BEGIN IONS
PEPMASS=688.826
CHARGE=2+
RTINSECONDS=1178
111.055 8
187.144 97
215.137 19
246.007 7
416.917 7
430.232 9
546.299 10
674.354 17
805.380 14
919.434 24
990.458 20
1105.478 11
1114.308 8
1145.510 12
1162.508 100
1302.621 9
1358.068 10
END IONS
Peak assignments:
| m/z | ion |
|---|---|
| 805.380 | y6 |
| 919.434 | y7 +N |
| 990.458 | y8 +A |
| 1105.478 | y9 +D |
| 1162.508 | y10 +G |
| 215.137 | b2 +TL |
| 187.144 | a2 |
Rank 1: TLGDANMQELER (confidence 0.99)
Modified residues: none; Calculated mass: 1375.6402 Da; Backbone bonds with an ion: 5 of 11; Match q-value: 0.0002; Neutral mass: 1375.637 Da

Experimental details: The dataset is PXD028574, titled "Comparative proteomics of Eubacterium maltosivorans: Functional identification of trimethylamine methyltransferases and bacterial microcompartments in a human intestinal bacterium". Sample origin: Eubacterium maltosivorans. The sample: material: cells; medium: basal medium with 2.5 g/L peptone and 2.5 g/L yeast extract; time: late exponential phase. Digested with trypsin. Instrument and fragmentation method: Orbitrap Exploris 480, HCD.